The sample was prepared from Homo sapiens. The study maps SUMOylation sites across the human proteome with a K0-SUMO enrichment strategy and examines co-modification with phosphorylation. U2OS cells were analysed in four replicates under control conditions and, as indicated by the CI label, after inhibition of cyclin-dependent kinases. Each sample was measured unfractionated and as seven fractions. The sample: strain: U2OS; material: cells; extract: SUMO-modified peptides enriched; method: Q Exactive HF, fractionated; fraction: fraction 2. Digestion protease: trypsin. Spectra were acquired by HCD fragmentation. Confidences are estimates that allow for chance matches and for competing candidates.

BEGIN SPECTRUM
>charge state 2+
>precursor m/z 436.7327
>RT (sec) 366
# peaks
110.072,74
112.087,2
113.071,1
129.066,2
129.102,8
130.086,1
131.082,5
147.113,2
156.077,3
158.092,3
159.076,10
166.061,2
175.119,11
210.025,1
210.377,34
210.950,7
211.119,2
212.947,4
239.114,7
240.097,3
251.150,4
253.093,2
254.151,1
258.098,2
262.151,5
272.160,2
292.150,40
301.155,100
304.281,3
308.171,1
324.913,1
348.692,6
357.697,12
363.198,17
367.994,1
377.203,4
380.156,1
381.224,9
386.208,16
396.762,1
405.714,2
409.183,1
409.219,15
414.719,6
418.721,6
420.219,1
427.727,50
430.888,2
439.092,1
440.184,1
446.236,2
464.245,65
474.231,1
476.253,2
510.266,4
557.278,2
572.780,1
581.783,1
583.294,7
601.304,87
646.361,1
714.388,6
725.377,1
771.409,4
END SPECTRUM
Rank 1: TGIHTSTR
Estimated confidence: almost certain, 99%
Other candidates: none found
Molecular formula: C35H61N13O13
From protein: U4/U6 small nuclear ribonucleoprotein Prp3 (PRPF3, O43395)
Location: 362-369
Identified fragments:
| m/z | ion |
|---|---|
| 110.072 | immonium H |
| 112.087 | immonium R-NH3 |
| 131.082 | a2 |
| 158.092 | y1-NH3 |
| 159.076 | b2 |
| 175.119 | y1 |
| 211.119 | int(HT-CO) |
| 239.114 | int(HT) |
| 251.150 | int(IH) |
| 254.151 | b3-H2O |
| 272.160 | b3 |
| 292.150 | y5-H2O++ |
| 301.155 | y5++ |
| 308.171 | int(GIH) |
| 348.692 | y6-H2O++ |
| 357.697 | y6++ |
| 363.198 | y3 |
| 377.203 | y7-H2O++ |
| 381.224 | a4 |
| 386.208 | y7++ |
| 409.219 | b4 |
| 427.727 | parent-H2O++ |
| 446.236 | y4-H2O |
| 464.245 | y4 |
| 510.266 | b5 |
| 583.294 | y5-H2O |
| 601.304 | y5 |
| 714.388 | y6 |
| 771.409 | y7 |